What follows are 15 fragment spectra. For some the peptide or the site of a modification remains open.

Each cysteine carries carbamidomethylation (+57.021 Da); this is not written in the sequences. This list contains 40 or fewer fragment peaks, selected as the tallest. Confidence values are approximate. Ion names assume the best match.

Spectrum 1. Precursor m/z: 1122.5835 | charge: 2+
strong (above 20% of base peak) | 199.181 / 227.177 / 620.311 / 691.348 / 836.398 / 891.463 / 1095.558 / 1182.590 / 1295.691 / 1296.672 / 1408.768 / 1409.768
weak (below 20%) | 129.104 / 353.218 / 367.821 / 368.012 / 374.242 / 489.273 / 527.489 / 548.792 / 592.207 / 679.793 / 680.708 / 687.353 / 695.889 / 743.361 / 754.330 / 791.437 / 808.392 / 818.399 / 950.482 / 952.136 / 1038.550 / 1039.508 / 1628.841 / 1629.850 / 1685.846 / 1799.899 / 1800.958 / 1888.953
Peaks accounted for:
y3 374.242
y4 489.273
y5 620.311
y6 691.348
y8 891.463
y9 1038.550
y10 1095.558
y11 1182.590
y12 1295.691
y13 1408.768
y15 1628.841
y16 1685.846
y18 1799.899
b2 227.177
b9 836.398
y1-H2O 129.104
y13-H2O++ 695.889
b9-H2O 818.399
a2 199.181
y13 iso1 1409.768
y15 iso1 1629.850
Candidate: LLMSGGGGYLLSGFTVAMDNLK
ID confidence: almost certain, 99%
Also possible: none in contention
Modifications: none
Theoretical neutral mass: 2243.1330 Da

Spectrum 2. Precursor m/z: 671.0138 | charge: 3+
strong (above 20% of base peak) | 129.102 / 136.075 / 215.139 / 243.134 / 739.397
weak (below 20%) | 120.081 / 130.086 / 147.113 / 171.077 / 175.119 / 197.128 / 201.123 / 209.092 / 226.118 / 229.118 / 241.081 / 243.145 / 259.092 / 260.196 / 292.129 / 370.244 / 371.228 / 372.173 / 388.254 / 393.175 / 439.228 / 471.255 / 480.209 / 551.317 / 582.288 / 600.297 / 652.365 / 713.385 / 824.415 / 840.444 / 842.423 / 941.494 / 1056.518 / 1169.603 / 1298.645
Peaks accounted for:
y1 147.113
y2 260.196
y3 388.254
y4 551.317
y5 652.365
y6 739.397
y7 840.444
y8 941.494
y9 1056.518
y10 1169.603
y11 1298.645
b2 243.134
b3 372.173
b6 713.385
b7 842.423
y1-H2O 129.102
y1-NH3 130.086
y3-H2O 370.244
y3-NH3 371.228
b7-H2O 824.415
a2 215.139
EV-CO internal 201.123
EV internal 229.118
EE-H2O internal 241.081
NK internal 243.145
EE internal 259.092
YQ internal 292.129
TYQ internal 393.175
EVNK internal 471.255
STYQ internal 480.209
imm(Y) 136.075
Candidate: LEEVNKEIDTTSTYQLK
ID confidence: almost certain, 99%
Also possible: none in contention
Modifications: none
Theoretical neutral mass: 2010.0157 Da

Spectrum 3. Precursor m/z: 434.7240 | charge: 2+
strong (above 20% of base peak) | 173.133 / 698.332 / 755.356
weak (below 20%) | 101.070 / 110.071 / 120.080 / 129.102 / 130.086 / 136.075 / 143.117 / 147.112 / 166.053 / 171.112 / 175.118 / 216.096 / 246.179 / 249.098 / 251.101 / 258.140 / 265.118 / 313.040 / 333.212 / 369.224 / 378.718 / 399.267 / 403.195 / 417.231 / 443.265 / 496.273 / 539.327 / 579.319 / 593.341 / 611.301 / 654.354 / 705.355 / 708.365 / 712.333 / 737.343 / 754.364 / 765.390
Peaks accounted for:
y1 147.112
y2 246.179
y3 333.212
y4 496.273
y5 611.301
y6 698.332
y7 755.356
b2 171.112
b3 258.140
y1-H2O 129.102
y1-NH3 130.086
y7-H2O 737.343
a2 143.117
YS internal 251.101
imm(Y) 136.075
Candidate: IGSN(+0.98)YSVK
ID confidence: almost certain, 99%
Also possible: none in contention
Modifications: deamidation on N4
Theoretical neutral mass: 867.4338 Da

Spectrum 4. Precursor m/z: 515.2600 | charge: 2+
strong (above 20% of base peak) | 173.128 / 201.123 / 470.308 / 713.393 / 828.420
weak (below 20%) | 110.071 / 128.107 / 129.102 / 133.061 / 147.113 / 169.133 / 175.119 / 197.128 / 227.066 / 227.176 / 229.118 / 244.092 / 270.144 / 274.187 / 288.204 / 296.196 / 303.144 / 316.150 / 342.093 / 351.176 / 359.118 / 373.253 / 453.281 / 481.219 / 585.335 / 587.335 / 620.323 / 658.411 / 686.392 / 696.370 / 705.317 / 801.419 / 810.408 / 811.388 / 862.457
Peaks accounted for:
y1 175.119
y2 274.187
y3 373.253
y4 470.308
y5 585.335
y6 713.393
y7 828.420
b2 201.123
b3 316.150
y4-NH3 453.281
y6-NH3 696.370
y7-H2O 810.408
y7-NH3 811.388
a2 173.128
PV-CO internal 169.133
PV internal 197.128
LD internal 229.118
DQ internal 244.092
PVV internal 296.196
DQD internal 359.118
Candidate: SLDQDPVVR picked at isotope +1
ID confidence: highly likely, 90%
Also possible: none in contention
Modifications: none
Theoretical neutral mass: 1027.5298 Da

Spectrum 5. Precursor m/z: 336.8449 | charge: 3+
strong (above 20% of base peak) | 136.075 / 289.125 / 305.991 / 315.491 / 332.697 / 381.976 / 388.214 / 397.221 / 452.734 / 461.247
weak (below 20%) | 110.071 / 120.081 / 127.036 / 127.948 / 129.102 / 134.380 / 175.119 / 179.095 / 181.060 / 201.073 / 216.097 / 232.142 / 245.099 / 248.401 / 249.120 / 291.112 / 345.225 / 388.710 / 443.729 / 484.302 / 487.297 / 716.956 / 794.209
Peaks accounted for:
y1 175.119
y2 232.142
y3 345.225
y5++ 332.697
y6++ 397.221
y7++ 461.247
b2 216.097
y4-NH3 484.302
y6-H2O++ 388.214
y6-NH3++ 388.710
y7-NH3++ 452.734
imm(Y) 136.075
Candidate: SQEYRIGR
ID confidence: almost certain, 99%
Also possible: none in contention
Modifications: none
Theoretical neutral mass: 1007.5148 Da

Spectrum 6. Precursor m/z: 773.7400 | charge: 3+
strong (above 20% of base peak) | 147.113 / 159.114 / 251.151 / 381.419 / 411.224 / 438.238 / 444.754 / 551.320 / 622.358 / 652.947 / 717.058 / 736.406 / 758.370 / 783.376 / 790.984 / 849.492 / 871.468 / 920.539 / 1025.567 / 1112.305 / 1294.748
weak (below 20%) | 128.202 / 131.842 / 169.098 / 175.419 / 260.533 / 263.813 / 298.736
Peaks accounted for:
y1 147.113
y3 438.238
y4 551.320
y5 622.358
y6 736.406
y7 849.492
y8 920.539
b2-H2O 169.098
a2 159.114
PALE internal 411.224
Candidate: SVPALESLM(+15.99)LNNNALNAIYQK
ID confidence: highly likely, 90%
Also possible: none in contention
Modifications: oxidation on M9
Theoretical neutral mass: 2318.1940 Da

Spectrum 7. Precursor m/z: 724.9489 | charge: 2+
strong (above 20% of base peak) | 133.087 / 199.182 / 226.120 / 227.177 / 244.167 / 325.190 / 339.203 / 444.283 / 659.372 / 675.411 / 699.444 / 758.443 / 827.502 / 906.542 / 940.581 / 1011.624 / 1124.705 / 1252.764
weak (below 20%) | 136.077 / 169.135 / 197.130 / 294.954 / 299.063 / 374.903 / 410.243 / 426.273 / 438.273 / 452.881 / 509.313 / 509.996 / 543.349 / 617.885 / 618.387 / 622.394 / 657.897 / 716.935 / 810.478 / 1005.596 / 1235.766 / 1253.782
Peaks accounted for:
y6 699.444
y7 827.502
y8 940.581
y9 1011.624
y10 1124.705
y11 1252.764
y12++ 675.411
b2 197.130
b3 325.190
b4 438.273
b5 509.313
b6 622.394
y7-NH3 810.478
a2 169.135
PQL internal 339.203
PQLA internal 410.243
QLAL internal 426.273
Candidate: VPQLALQKVPN(+0.98)LK
ID confidence: almost certain, 98%
Also possible: none in contention
Modifications: deamidation on N11
Theoretical neutral mass: 1447.8763 Da

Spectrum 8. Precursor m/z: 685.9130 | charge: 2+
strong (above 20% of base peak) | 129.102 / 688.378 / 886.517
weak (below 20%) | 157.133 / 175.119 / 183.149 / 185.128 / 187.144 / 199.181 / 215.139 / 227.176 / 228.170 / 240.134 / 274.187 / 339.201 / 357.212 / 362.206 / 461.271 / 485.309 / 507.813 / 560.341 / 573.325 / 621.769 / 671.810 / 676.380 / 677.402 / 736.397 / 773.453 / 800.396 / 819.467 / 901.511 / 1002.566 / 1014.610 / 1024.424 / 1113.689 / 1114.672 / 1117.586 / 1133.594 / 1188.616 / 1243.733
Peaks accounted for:
y1 175.119
y6 676.380
y8 886.517
y9 1014.610
y9++ 507.813
y10 1113.689
b3 357.212
b4 485.309
b2-H2O 240.134
b3-H2O 339.201
precursor-NH3++ 677.402
LT-CO internal 187.144
LT internal 215.139
VK internal 228.170
Candidate: KEVKPLGLTVMR
ID confidence: highly likely, 90%
Also possible: none in contention
Modifications: none
Theoretical neutral mass: 1369.8115 Da

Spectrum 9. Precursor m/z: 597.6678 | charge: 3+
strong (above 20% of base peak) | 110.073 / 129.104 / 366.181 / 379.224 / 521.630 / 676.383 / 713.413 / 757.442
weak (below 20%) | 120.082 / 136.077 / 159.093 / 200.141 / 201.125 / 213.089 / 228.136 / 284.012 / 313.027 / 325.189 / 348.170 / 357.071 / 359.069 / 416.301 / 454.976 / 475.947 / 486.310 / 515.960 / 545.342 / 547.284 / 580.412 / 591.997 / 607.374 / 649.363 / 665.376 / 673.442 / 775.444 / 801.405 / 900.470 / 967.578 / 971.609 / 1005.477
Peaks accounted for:
y3 416.301
y4 545.342
y5 673.442
y8 971.609
y8++ 486.310
y10++ 607.374
y12++ 713.413
y12+++ 475.947
y13+++ 521.630
b3 366.181
b9 1005.477
y1-H2O 129.104
y3-NH3++ 200.141
b3-H2O 348.170
a2 201.125
precursor-NH3+++ 591.997
PD internal 213.089
imm(H) 110.073
Candidate: DLHPDLEGQLKELRK
ID confidence: almost certain, 99%
Also possible: none in contention
Modifications: none
Theoretical neutral mass: 1789.9686 Da

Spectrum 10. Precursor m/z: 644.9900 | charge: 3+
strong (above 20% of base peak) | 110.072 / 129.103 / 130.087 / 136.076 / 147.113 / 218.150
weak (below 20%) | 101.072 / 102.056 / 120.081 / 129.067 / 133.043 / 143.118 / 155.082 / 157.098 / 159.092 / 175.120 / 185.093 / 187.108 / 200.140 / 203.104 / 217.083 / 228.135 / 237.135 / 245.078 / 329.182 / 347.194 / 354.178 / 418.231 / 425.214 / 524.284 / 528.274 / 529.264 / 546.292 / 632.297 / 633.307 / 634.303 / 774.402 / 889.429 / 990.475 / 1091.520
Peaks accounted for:
y1 147.113
y2 218.150
y3 347.194
y4 418.231
y5 546.292
y7 774.402
y8 889.429
y9 990.475
y10 1091.520
y1-H2O 129.103
y1-NH3 130.087
y2-H2O 200.140
y3-H2O 329.182
y5-H2O 528.274
y5-NH3 529.264
b4-H2O 425.214
b5-H2O 524.284
a1 102.056
imm(Q) 101.072
Candidate: EGKQVGSGVTTDQ(+0.98)VQAEAK
ID confidence: almost certain, 98%
Also possible: none in contention
Modifications: deamidation on Q13
Theoretical neutral mass: 1931.9436 Da

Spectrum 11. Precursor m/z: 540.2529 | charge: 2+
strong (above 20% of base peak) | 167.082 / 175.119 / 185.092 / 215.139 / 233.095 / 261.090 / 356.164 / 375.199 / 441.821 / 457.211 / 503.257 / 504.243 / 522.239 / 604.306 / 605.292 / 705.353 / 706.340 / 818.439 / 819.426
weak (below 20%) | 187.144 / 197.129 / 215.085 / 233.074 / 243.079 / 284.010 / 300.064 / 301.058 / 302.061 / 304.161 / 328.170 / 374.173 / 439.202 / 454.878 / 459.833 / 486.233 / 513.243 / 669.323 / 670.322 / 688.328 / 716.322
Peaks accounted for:
y1 175.119
y2 304.161
y3 375.199
y4 504.243
y5 605.292
y6 706.340
y7 819.426
b2 261.090
b3 374.173
y4-H2O 486.233
y6-H2O 688.328
b2-H2O 243.079
b3-H2O 356.164
b4-H2O 457.211
a2 233.095
LT-CO internal 187.144
LT-H2O internal 197.129
LT internal 215.139
Candidate: EMLTTQ(+0.98)AER
ID confidence: almost certain, 99%
Also possible: none in contention
Modifications: deamidation on Q6
Theoretical neutral mass: 1078.4965 Da

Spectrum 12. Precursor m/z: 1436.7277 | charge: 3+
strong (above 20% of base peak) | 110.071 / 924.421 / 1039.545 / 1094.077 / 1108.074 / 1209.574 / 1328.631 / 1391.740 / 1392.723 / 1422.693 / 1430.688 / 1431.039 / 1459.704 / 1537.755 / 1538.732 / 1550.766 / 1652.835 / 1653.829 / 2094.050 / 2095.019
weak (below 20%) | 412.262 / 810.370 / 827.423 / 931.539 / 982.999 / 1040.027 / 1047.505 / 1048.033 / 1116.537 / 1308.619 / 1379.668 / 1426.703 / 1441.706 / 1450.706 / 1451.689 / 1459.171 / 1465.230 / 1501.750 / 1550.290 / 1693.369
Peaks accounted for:
y7 810.370
y8 924.421
y11 1209.574
y13 1379.668
y14 1450.706
y15 1537.755
y20 2094.050
y20++ 1047.505
y25++ 1328.631
b4 412.262
b9 931.539
b13 1391.740
b15 1652.835
b18++ 982.999
b19++ 1039.545
b20++ 1108.074
b27++ 1465.230
b29++ 1550.290
precursor-H2O+++ 1430.688
precursor-NH3+++ 1431.039
imm(H) 110.071
b15 iso1 1653.829
Candidate: RAALPSHVVTMLDNFPTNLHPMSQLSAAVTALNSESNFAR
ID confidence: highly likely, 90%
Also possible: none in contention
Modifications: none
Theoretical neutral mass: 4307.1579 Da

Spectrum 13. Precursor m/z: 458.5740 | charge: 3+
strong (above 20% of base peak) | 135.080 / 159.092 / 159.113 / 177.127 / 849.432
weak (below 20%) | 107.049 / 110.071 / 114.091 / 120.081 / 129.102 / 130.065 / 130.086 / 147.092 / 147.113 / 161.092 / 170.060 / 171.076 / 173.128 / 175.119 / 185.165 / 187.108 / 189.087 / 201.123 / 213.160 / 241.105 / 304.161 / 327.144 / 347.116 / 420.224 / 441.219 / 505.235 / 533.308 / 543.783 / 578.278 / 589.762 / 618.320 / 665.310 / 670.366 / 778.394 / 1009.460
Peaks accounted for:
y1 147.113
y3 420.224
y4 533.308
y5 670.366
y9++ 543.783
b2 187.108
y1-H2O 129.102
y1-NH3 130.086
a2 159.113
imm(H) 110.071
imm(W) 159.092
Candidate: SVTSDTIHISWK
ID confidence: almost certain, 99%
Also possible: none in contention
Modifications: none
Theoretical neutral mass: 1372.6987 Da

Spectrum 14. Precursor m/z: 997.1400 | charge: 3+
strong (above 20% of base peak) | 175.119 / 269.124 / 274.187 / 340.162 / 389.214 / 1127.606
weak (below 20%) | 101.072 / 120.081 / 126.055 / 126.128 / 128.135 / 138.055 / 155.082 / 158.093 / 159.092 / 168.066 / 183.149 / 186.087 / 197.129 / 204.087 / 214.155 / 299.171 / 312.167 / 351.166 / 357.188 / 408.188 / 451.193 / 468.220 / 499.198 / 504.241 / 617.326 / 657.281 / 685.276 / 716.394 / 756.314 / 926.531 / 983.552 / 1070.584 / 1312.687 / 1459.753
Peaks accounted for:
y1 175.119
y2 274.187
y3 389.214
y4 504.241
y5 617.326
y6 716.394
y8 926.531
y9 983.552
y10 1070.584
y11 1127.606
y13 1312.687
y14 1459.753
b3 299.171
y1-NH3 158.093
b5-NH3 499.198
b6-NH3 685.276
b7-NH3 756.314
a1 101.072
a2 214.155
PG internal 155.082
NA internal 186.087
PGN internal 269.124
APGN internal 340.162
PGNAQ internal 468.220
imm(F) 120.081
imm(W) 159.092
Candidate: QLGCGWAMSAPGNAQFGQGSGPIVLDDVR picked at isotope +1
ID confidence: more likely than not, 70%
Also possible: QLGCGWAMSAPGN(+0.98)AQFGQGSGPIVLDDVR (less likely, 15%); QLGCGWAMSAPGNAQ(+0.98)FGQGSGPIVLDDVR (less likely, 5%)

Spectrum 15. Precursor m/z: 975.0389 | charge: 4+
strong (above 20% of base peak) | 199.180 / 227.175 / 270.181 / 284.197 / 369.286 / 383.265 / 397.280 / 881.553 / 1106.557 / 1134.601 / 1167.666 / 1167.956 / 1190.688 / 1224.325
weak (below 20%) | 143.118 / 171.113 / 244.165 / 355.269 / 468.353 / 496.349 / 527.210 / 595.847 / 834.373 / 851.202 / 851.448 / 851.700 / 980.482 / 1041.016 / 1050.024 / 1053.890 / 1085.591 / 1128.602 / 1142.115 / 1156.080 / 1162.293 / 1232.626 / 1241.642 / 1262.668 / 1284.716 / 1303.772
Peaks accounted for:
y2 244.165
y8 881.553
y11 1190.688
y11++ 595.847
y12 1303.772
y20++ 1085.591
y24++ 1284.716
y32+++ 1134.601
y35+++ 1224.325
b2 227.175
b3 284.197
b4 397.280
b5 496.349
a2 199.180
a4 369.286
a5 468.353
LG-CO internal 143.118
LG internal 171.113
GIV internal 270.181
LGIV internal 383.265
PEAND internal 527.210
Candidate: LLGIVPEANDGHLATLLPMLHTESALPPDGRPTLLPK
ID confidence: highly likely, 90%
Also possible: none in contention
Modifications: none
Theoretical neutral mass: 3896.1234 Da

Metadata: Sample source (organism): Homo sapiens. Digestion of the proteins employed trypsin. The peptide ions were fragmented by HCD.